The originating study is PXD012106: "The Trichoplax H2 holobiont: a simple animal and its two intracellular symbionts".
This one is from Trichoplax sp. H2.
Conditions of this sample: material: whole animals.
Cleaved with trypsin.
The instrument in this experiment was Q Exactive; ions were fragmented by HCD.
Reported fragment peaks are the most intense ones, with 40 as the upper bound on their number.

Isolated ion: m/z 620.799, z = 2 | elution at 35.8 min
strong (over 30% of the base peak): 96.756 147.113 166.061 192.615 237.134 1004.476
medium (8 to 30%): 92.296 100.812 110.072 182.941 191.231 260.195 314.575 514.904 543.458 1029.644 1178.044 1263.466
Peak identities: 110.072 Imm-H | 147.113 y1 | 237.134 b2 | 260.195 y2 | 1004.476 y10
Plausible peptides:
#1 VHAGNENSGDLK - 90%
Molecular formula: C50H81N17O20 | Calculated mass: 1239.5844 Da | From protein: Brix domain-containing protein (TRIADDRAFT_53120, B3RND0) | Position in protein: 7-18 | Order not shown by the fragments: V1-H2, A3-D10